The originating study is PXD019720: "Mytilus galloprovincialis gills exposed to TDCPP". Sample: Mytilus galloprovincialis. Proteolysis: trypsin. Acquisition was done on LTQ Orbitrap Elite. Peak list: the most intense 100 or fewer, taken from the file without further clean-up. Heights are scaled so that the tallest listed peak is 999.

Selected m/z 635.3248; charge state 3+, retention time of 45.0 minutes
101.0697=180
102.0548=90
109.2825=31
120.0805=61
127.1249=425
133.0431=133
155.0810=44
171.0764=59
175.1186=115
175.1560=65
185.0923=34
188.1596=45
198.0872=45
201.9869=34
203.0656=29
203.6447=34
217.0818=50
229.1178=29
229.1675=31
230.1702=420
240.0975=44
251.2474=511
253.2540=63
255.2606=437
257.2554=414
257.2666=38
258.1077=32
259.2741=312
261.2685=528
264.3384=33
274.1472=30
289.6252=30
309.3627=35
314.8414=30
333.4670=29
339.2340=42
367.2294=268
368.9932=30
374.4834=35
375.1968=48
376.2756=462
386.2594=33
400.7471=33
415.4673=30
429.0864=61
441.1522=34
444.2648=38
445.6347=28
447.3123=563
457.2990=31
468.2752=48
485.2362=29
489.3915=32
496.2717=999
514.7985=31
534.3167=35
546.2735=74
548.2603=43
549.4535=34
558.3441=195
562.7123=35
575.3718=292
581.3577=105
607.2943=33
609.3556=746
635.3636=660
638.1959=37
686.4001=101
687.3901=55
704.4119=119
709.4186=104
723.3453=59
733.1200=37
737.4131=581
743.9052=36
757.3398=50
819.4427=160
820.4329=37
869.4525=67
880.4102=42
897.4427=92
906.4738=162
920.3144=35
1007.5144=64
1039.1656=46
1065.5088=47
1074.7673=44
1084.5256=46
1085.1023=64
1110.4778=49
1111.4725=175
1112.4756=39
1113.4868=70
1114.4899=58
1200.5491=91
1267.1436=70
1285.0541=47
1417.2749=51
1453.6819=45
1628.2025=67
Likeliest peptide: [TMT6plex]-HEIQC[Carbamidomethyl]TSDEQAK[TMT6plex]
How sure: secure
Chemical formula: C73[13C]8H132N20[15N]2O28S | Theoretical neutral mass: 1902.9511 Da | Mass error: +0.8 ppm | Cleavages seen: 11 of 11 | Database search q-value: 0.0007
Interpreted peaks:
101.07 → immonium Q
102.05 → immonium E
127.12 → reporter ion
133.04 → immonium C(cam)
203.07 → internal-SD
230.17 → whole tag
240.10 → internal-EQ-18
258.11 → internal-EQ
339.23 → a1
367.23 → b1
376.28 → y1
447.31 → y2
468.28 → a2
496.27 → b2
558.34 → y3-17
575.37 → y3
581.36 → a3
609.36 → b3
686.40 → y4-18
687.39 → y4-17
704.41 → y4
709.42 → a4
737.41 → b4
819.44 → y5
869.45 → a5
880.41 → b5-17
897.44 → b5
906.47 → y6
1007.51 → y7
1200.55 → b8